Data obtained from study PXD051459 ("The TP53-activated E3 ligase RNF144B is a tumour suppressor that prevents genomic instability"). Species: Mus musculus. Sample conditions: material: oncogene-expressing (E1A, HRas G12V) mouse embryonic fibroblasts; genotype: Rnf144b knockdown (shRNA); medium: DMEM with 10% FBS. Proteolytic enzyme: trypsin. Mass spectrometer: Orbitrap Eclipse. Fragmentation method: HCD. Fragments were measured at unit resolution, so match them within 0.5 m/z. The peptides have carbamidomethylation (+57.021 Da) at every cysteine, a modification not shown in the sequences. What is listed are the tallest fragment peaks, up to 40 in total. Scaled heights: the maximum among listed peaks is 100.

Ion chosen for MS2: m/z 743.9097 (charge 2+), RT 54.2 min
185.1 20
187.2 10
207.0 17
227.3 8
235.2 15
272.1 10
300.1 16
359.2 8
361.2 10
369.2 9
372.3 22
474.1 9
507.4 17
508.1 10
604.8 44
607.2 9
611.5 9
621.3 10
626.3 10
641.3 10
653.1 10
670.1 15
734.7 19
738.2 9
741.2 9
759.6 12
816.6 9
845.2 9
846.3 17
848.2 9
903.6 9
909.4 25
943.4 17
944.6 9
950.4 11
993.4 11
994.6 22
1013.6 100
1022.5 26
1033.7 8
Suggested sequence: LADSSPSNLQIITK
Certainty: 85%
Modified residues: none; Elemental formula: C64H111N17O23; Monoisotopic mass: 1485.8039 Da; Bond coverage: 4 of 13; Observed mass: 1485.805 Da; Peptide ends: one end was not made by the enzyme
Interpreted peaks:
  185.1 b2
  272.1 a3
  300.1 b3
  359.2 a4
  361.2 y3
  369.2 b4-H2O
  474.1 b5
  507.4 y9^2
  1013.6 y9